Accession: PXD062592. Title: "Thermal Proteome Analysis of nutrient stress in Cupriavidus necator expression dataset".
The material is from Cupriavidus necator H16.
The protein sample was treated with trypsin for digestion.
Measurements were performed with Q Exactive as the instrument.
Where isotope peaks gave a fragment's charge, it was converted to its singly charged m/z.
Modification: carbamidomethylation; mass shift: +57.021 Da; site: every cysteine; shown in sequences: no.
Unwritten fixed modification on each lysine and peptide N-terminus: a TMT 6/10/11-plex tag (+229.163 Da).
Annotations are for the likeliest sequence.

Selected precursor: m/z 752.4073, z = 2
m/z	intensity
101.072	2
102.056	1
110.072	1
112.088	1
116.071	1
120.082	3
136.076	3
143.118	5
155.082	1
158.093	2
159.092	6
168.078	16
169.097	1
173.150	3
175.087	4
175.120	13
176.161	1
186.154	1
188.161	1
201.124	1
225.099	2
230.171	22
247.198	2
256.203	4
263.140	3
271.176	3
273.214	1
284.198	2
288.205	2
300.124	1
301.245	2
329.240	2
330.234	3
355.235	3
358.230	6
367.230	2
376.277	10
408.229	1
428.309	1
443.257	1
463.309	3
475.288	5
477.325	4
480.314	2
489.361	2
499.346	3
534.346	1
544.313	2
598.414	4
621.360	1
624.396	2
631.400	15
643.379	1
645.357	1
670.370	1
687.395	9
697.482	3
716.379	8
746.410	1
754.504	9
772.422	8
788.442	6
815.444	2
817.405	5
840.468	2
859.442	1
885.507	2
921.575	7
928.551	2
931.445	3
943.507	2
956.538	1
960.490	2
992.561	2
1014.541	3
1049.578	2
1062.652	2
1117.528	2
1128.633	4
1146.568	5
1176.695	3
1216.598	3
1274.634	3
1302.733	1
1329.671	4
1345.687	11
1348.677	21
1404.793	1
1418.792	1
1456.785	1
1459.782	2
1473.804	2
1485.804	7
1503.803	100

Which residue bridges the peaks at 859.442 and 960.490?
The gap comes to 101.048. The residue that fits is threonine (T), residue mass 101.048.

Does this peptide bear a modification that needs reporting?
No, none.

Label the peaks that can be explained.
101.072 -> immonium Q; 112.088 -> immonium R-NH3; 158.093 -> y1-NH3; 159.092 -> immonium W; 175.120 -> y1; 230.171 -> intact tag; 271.176 -> y2-NH3; 288.205 -> y2; 330.234 -> a1; 358.230 -> b1; 544.313 -> b2; 645.357 -> b3; 670.370 -> y5-NH3; 687.395 -> y5; 817.405 -> b5; 859.442 -> y7; 931.445 -> b6; 960.490 -> y8; 1117.528 -> b7; 1146.568 -> y9; 1216.598 -> b8; 1329.671 -> b9

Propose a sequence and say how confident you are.
QWTGDNWVIR
Est. probability: 0.90
Next best: none

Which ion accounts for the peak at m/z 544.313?
The m/z 544.313 peak is b2, meaning the first 2 residues (QW), charge 1+.

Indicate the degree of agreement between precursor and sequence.
By calculation the m/z is 752.3989, which means an error of +11.1 ppm.

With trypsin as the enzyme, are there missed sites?
No, none.

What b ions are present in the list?
b1, b2, b3, b5, b6, b7, b8 and b9.